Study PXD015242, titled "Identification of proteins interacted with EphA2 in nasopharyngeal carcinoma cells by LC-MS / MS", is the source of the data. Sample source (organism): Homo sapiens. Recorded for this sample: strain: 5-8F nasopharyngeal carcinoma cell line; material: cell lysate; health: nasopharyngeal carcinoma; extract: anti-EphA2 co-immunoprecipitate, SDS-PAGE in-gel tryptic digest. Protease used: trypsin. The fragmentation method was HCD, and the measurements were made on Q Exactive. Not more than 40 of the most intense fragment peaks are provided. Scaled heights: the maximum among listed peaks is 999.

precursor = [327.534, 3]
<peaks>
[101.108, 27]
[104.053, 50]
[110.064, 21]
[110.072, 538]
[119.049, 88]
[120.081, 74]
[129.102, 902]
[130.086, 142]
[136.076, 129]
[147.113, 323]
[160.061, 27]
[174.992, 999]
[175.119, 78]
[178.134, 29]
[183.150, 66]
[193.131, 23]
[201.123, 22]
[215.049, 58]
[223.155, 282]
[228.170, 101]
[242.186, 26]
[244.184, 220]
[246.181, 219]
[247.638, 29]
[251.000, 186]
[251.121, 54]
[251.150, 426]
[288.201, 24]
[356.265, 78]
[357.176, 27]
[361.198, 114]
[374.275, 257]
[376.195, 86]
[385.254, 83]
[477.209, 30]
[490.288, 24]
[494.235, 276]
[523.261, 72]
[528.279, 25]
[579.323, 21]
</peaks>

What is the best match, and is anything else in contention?
HLQDIKVK
Match probability: 99%

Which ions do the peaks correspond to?
imm K 101.11 | imm H 110.07 | y1-H2O 129.10 | y1-NH3 130.09 | y1 147.11 | a2 223.16 | y2-H2O 228.17 | int IK 242.19 | y4²⁺ 244.18 | y2 246.18 | b2 251.15 | y3-H2O 356.27 | int LQD 357.18 | b3-H2O 361.20 | y3 374.28 | b4-NH3 477.21 | b4 494.24